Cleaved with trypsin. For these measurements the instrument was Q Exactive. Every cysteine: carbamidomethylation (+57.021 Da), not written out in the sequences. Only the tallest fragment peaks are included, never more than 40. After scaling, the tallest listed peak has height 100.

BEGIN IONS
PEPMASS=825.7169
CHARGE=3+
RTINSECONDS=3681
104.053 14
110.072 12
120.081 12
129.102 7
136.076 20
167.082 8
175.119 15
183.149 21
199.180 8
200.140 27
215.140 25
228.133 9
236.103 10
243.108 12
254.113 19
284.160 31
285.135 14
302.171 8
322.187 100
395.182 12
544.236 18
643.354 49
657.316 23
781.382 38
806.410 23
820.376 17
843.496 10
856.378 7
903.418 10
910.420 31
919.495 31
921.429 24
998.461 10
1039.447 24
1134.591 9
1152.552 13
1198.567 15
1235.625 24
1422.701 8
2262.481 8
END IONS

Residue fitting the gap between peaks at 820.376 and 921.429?
The step is 101.053; threonine (T) has residue mass 101.048 and matches it.

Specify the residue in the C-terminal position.
Arginine (R)

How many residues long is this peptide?
Its length is 21 residues.

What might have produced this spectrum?
HFQMIYTPSSMLEEGTSVDFR [99%]

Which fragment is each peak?
175.12: y1+, 322.19: y2+, 781.38: y7+, 910.42: y8+, 1152.55: y10+, 285.14: b2+, 544.24: b4+, 657.32: b5+, 820.38: b6+, 921.43: b7+, 395.18: b3-H2O+, 903.42: b7-H2O+, 104.05: imm M, 110.07: imm H, 120.08: imm F, 136.08: imm Y

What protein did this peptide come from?
DUF4198 domain-containing protein (TPE_0382, S5ZY15, Treponema pedis), residues 21 to 41.